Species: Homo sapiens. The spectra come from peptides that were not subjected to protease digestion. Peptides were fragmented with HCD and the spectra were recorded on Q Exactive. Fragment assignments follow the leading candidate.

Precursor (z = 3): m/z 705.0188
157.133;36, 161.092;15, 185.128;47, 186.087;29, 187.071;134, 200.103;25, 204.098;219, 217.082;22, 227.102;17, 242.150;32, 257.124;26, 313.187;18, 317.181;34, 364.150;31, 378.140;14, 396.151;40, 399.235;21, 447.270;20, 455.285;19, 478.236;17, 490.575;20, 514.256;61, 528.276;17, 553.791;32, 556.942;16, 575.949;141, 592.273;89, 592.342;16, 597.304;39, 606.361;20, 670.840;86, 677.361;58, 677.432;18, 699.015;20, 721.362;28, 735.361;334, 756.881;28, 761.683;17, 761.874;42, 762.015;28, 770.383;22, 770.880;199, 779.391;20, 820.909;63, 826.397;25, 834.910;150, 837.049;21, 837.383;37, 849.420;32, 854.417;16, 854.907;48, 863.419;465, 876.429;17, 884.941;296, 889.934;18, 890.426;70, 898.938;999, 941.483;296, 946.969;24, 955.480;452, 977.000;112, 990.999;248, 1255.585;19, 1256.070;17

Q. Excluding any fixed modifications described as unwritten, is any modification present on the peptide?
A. No modification to report.

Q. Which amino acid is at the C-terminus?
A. The residue is asparagine (N).

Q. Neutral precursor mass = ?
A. 2112.035 Da, calculated as (m/z − 1.00728) × 3.

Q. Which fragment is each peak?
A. 157.133 int. AL-CO, 185.128 int. AL, 186.087 y2-H2O, 187.071 y2-NH3, 200.103 int. AQ, 204.098 y2, 242.150 int. GAL, 257.124 int. AQG, 313.187 int. GALA, 317.181 y3, 364.150 int. SFE, 399.235 b3, 528.276 b4, 553.791 b9 2+, 597.304 b10 2+, 670.840 b11 2+, 699.015 parent-H2O 3+, 735.361 b12 2+, 761.874 b13-H2O 2+, 770.880 b13 2+, 826.397 b14-NH3 2+, 834.910 b14 2+, 854.417 b15-H2O 2+, 854.907 b15-NH3 2+, 863.419 b15 2+, 889.934 b16-H2O 2+, 890.426 b16-NH3 2+, 898.938 b16 2+, 946.969 b17-NH3 2+, 955.480 b17 2+, 990.999 b18 2+

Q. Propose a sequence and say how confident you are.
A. RLEEFGRFASFEAQGALAN
Probability: 99%